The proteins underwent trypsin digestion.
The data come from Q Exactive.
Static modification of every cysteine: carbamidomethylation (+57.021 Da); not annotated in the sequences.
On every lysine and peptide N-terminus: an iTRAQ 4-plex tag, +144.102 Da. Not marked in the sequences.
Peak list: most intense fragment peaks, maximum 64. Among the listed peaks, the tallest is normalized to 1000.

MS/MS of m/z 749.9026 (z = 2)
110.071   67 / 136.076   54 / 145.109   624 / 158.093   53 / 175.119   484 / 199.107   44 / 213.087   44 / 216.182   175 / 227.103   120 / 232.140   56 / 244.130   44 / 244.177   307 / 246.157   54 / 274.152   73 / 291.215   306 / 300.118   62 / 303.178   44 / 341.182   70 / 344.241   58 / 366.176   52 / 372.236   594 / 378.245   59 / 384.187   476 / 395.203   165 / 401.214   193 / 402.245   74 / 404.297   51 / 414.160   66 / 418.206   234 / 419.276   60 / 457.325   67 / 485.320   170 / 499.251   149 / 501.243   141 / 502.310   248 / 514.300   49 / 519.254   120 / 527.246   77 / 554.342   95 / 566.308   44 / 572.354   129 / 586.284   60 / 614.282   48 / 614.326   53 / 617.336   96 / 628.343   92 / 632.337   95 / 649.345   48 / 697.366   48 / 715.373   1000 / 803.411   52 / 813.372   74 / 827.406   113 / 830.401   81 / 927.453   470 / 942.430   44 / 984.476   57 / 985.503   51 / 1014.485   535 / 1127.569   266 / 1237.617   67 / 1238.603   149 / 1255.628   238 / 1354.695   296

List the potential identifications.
{"VQISPDSGGLPER": 0.99}

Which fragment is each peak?
y1: 175.119
y3: 401.214
y4: 514.300
y6: 628.343
y7: 715.373
y8: 830.401
y9: 927.453
y10: 1014.485
y11: 1127.569
y12: 1255.628
b1: 244.177
b2: 372.236
b3: 485.320
b4: 572.354
b9: 985.503
y1-NH3: 158.093
y3-NH3: 384.187
y7-H2O: 697.366
y8-NH3: 813.372
y12-H2O: 1237.617
y12-NH3: 1238.603
b4-H2O: 554.342
a1: 216.182
a2: 344.241
a3: 457.325
internal PE-CO: 199.107
internal PD: 213.087
internal PE: 227.103
internal SPD: 300.118
internal PDSGG: 414.160
internal PDSGGL: 527.246
tag ion: 145.109